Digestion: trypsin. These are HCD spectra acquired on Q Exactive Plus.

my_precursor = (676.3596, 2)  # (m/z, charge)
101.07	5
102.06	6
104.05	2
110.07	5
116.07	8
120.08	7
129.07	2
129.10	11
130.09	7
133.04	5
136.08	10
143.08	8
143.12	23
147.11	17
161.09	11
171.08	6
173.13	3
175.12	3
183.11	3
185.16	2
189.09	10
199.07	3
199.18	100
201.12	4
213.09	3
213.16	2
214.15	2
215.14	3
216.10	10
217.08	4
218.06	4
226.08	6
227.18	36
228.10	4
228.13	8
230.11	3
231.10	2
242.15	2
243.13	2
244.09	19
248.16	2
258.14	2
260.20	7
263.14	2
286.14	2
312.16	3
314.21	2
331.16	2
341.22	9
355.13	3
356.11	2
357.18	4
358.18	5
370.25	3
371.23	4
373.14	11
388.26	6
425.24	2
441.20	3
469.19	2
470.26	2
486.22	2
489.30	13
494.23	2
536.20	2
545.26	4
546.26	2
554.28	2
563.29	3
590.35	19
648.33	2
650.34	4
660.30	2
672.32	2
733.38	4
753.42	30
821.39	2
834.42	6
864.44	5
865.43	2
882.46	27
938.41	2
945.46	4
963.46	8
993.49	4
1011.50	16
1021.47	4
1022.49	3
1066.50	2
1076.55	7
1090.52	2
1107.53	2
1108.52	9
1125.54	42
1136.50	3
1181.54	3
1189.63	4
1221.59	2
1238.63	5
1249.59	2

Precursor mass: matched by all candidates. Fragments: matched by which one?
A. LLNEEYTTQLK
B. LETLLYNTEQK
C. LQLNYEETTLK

Answer: A
Matching the b and y ions to the spectrum gives 13 for A, 3 for B and 4 for C.

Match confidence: confident, 99%
Peak annotations:
ion	m/z
a2	199.18
y9	1125.54
b2	227.18
y6	753.42
y7	882.46
y5	590.35
internal-NE	244.09
y1	147.11
y8	1011.50
y4	489.30
internal-NEE	373.14
y1-H2O	129.10
internal-NE-CO	216.10
Imm-Y	136.08
y9-NH3	1108.52
b3	341.22
internal-LN	228.13
y2	260.20
y1-NH3	130.09
y3	388.26
Imm-E	102.06
internal-NE-H2O	226.08
Imm-Q	101.07
y10	1238.63
y7-H2O	864.44
internal-LNE	357.18
y8-H2O	993.49
y3-NH3	371.23
y3-H2O	370.25
internal-NEE-H2O	355.13
internal-TQ	230.11
internal-LNEE	486.22
y10-NH3	1221.59
b4	470.26
y7-NH3	865.43
internal-TTQ	331.16
y9-H2O	1107.53
internal-QL	242.15
internal-NEEY	536.20
internal-QL-CO	214.15
internal-YTTQ	494.23